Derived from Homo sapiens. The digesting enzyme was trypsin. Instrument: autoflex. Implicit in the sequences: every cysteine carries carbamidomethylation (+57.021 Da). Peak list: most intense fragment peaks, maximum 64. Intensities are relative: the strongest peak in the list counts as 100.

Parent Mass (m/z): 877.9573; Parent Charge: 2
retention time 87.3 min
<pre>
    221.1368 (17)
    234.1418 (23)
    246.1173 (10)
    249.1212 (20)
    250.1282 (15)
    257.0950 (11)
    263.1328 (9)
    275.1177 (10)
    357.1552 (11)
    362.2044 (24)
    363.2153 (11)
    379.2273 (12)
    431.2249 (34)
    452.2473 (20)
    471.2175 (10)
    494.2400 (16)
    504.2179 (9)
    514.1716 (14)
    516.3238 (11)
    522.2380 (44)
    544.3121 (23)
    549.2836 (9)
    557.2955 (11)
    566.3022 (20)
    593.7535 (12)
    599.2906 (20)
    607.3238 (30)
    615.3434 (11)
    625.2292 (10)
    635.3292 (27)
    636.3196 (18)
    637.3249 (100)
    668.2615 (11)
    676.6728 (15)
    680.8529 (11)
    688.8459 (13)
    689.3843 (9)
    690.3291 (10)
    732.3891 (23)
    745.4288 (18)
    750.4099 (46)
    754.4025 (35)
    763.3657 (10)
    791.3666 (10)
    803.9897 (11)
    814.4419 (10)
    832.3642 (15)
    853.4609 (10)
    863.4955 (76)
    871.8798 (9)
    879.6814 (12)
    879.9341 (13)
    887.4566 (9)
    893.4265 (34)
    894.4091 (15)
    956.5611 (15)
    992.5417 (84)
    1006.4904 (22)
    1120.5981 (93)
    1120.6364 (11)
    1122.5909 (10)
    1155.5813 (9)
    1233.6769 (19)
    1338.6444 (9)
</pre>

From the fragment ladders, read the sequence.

Precursor m/z 877.9573 at 2+ works out to 1753.900 Da neutral mass.

y series, read from the C-terminus, beginning at water plus a proton (19.018):
y2 234.1418: +215.1240 = a gap consistent with K + S
y4 452.2473: +218.1055 = a gap consistent with A + F
y5 566.3022: +114.0549 = N
y6 637.3249: +71.0227 = A
y7 750.4099: +113.0850 = L/I
y8 863.4955: +113.0856 = L/I
y9 992.5417: +129.0462 = E
y10 1120.5981: +128.0564 = Q
y11 1233.6769: +113.0788 = L/I
MH+ minus the last y ion: 521.23 = an unread stretch

b ladder (N-terminus first), start = proton (1.007):
b2 249.1212: +248.1139 = a gap consistent with F + T
b3 362.2044: +113.0832 = L/I
b4 522.2380: +160.0336 = C(+57.02)
b5 635.3292: +113.0912 = L/I

Putting the steps together: <248.1139>LCLQELLAN<218.1055><215.1240>. This is not a full sequence. Mass does not tell L from I, so L stands for either.

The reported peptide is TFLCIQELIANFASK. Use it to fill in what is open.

TF accounts for the 248.1139 gap (calc. 248.116).
FA accounts for the 218.1055 gap (calc. 218.106).
SK accounts for the 215.1240 gap (calc. 215.127).
Its calculated mass is 1753.907 Da, and the precursor gives 1753.900.

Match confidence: high, 99%
Assigned peaks:
234.1418	y(2)
249.1212	b(2)
362.2044	b(3)
452.2473	y(4)
494.2400	a(4)
504.2179	b(4)-H2O
522.2380	b(4)
566.3022	y(5)
607.3238	a(5)
635.3292	b(5)
637.3249	y(6)
688.8459	y(12)-NH3 2+
732.3891	y(7)-H2O
750.4099	y(7)
763.3657	b(6)
863.4955	y(8)
992.5417	y(9)
1120.5981	y(10)
1233.6769	y(11)